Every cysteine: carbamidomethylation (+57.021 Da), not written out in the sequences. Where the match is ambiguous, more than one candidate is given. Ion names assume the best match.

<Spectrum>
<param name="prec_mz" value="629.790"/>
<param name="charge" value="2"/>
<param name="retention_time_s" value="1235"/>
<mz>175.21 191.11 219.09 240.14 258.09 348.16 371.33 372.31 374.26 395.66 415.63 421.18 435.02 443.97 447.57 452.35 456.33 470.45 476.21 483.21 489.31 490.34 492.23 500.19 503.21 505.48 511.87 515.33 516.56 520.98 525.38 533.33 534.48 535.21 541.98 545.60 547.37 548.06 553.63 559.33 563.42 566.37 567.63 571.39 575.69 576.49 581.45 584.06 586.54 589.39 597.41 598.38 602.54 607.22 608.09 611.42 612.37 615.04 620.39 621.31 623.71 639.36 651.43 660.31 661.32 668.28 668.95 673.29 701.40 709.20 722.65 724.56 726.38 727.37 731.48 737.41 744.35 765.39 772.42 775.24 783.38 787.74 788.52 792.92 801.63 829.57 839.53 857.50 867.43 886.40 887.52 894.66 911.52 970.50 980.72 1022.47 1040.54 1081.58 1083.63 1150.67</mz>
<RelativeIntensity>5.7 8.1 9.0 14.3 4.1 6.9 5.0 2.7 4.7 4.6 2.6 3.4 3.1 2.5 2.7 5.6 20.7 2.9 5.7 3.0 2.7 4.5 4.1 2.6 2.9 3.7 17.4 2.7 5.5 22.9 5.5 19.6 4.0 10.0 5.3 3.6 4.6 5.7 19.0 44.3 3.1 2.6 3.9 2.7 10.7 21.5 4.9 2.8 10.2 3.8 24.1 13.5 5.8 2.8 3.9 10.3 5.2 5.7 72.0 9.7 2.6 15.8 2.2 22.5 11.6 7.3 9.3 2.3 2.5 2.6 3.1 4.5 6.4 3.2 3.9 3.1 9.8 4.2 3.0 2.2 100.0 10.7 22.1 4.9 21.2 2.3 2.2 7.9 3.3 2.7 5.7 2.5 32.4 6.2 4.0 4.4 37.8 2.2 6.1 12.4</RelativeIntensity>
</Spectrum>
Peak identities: 175.21: y1, 533.33: y5, 620.39: y6, 783.38: y7, 911.52: y8, 456.33: y8++, 1040.54: y9, 520.98: y9++, 586.54: y10++, 219.09: b2, 348.16: b3, 639.36: b5, 726.38: b6, 515.33: y5-H2O, 511.87: y9-H2O++, 867.43: b8-NH3, 191.11: a2, 534.48: y5 isotope, 727.37: b6 isotope
What it could be:
- SMEKYSGTAER (prob. 0.99)
Modifications: none
Chemical formula: C51H83N15O20S
Theoretical neutral mass: 1257.5660 Da
Backbone bonds with an ion: 7 of 10
Residues the ladder does not order: G7-E10

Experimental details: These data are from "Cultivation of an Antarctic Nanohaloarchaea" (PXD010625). Sample conditions: run type: fraction series; organism: Candidatus Nanohaloarchaeum antarcticus with Halorubrum lacusprofundi (enrichment co-culture); material: cells (whole cell protein extract); extract: SDS-PAGE gel slice, in-gel trypsin digest; fraction: gel slice 52-95 kDa. The digestion used trypsin. The experiment used Orbitrap Fusion Lumos as its mass spectrometer. Expect fragment mass errors of up to 0.5 m/z.